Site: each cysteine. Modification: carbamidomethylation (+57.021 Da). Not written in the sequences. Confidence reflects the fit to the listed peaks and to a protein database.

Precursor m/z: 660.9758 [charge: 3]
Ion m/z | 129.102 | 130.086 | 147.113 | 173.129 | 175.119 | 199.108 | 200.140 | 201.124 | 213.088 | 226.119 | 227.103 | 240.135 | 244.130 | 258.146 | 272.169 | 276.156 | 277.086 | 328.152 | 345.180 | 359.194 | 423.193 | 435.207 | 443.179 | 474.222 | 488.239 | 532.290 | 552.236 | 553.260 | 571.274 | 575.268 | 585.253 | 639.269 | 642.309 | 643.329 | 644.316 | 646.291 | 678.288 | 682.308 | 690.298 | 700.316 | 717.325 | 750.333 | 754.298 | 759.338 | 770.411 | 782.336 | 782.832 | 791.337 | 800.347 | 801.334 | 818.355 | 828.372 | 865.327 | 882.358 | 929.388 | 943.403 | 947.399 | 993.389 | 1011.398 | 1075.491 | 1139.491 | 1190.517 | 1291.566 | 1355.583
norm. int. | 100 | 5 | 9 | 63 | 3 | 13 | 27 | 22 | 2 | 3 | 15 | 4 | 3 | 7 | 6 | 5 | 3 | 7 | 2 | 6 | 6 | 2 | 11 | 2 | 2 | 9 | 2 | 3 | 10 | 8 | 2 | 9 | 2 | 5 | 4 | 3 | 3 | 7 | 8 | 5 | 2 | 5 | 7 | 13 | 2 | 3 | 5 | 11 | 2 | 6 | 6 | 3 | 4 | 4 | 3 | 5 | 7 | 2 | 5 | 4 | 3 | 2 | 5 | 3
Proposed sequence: SLAKPETDKEQDSEM[Oxidation]EK [high]
Theoretical neutral mass: 1979.8994 Da
Precursor error: +3.1 ppm
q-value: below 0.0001
Protein: Nuclear autoantigenic sperm protein (NASP, P49321)
Observed mass: 1979.906 Da
Order not shown by the fragments: S1-L2, A3-K4, P5-E6, T7-D8
Peak identities: 129.102 is y1-H2O, 130.086 is y1-NH3, 147.113 is y1, 173.129 is a2, 201.124 is b2, 258.146 is y2-H2O, 276.156 is y2, 328.152 is int PET, 345.180 is int TDK, 359.194 is y3-CH4SO, 423.193 is y3, 443.179 is int PETD, 474.222 is int ETDK, 488.239 is y4-CH4SO, 552.236 is y4, 571.274 is int PETDK, 575.268 is y5-CH4SO, 639.269 is y5, 646.291 is y11-CH4SO²⁺, 678.288 is y11²⁺, 690.298 is y6-CH4SO, 700.316 is int PETDKE, 754.298 is y6, 759.338 is y13-CH4SO²⁺, 782.336 is y13-H2O²⁺, 782.832 is y13-H2O²⁺ isotope, 791.337 is y13²⁺, 818.355 is y7-CH4SO, 865.327 is y7-NH3, 882.358 is y7, 947.399 is y8-CH4SO, 993.389 is y8-H2O, 1011.398 is y8, 1075.491 is y9-CH4SO, 1139.491 is y9, 1190.517 is y10-CH4SO, 1291.566 is y11-CH4SO

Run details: The origin of the sample is Homo sapiens. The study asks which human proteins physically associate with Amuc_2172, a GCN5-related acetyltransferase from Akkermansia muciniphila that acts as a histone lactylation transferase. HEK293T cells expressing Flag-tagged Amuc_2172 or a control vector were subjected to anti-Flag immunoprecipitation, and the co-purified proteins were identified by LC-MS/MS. Recorded for this sample: strain: HEK293T; material: cells; genotype: overexpression of Flag-tagged Amuc_2172; treatment: bait: Flag-Amuc_2172; extract: anti-Flag immunoprecipitation. Proteolytic enzyme: trypsin. The measurements used Orbitrap Fusion Lumos as the mass spectrometer and HCD for fragmentation.